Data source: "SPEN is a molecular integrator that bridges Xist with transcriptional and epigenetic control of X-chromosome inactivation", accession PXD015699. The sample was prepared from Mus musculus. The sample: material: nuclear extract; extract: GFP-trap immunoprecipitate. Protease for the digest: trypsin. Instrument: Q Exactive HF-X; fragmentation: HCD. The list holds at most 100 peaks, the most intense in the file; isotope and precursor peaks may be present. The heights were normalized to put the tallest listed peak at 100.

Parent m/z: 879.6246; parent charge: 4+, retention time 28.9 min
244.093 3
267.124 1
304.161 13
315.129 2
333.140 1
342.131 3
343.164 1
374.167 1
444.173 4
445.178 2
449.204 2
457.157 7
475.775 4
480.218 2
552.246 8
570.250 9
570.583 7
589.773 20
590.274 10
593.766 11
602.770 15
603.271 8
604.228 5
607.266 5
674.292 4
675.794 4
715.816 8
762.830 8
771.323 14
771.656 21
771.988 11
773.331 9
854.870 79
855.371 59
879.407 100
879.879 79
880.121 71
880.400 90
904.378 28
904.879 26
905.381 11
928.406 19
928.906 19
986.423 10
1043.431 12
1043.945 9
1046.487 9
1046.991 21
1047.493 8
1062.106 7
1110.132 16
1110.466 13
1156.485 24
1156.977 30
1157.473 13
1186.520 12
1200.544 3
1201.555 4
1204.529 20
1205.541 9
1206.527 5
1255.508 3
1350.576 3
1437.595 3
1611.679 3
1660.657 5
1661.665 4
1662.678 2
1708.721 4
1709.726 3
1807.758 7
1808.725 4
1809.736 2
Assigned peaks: 304.161 y2 +ER, 607.266 y5 +SSE, 589.773 y11++, 1350.576 y13 +GN[+0.9840], 675.794 y13++, 762.830 y15++ +SS, 1611.679 y16 +S, 1708.721 y17 +P, 854.870 y17++, 570.250 y17+++, 928.406 y18++ +F, 1043.431 y20++ +DD, 1156.485 y22++ +PE, 771.323 y22+++, 333.140 b4, 674.292 b7 +GFH, 480.218 b9++ +RE, 552.246 b11++ +GS, 1204.529 b12 +T, 602.770 b12++, 715.816 b14++ +PE, 773.331 b15++ +D, 1807.758 b17 +DF, 904.378 b17++, 315.129 b4-H2O, 1186.520 b12-H2O, 593.766 b12-H2O++, 342.131 internal PED, 457.157 internal PEDD, 604.228 internal PEDDF, 570.583 y17+++ M+1, 590.274 y11++ M+1, 603.271 b12++ M+1, 771.656 y22+++ M+1, 771.988 y22+++ M+2, 855.371 y17++ M+1, 904.879 b17++ M+1, 905.381 b17++ M+2, 928.906 y18++ M+1, 1156.977 y22++ M+1, 1157.473 y22++ M+2, 1205.541 b12 M+1, 1709.726 y17 M+1
Matches:
1. TSGSGFHREGSTPEDDFPSSSGN[+0.9840]GNKASNSSEER 85%
Modifications: deamidation on N23
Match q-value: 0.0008
Protein: Pre-mRNA-splicing regulator WTAP (Wtap, Q9ER69)
Species: Mus musculus
Precursor neutral mass: 3514.469 Da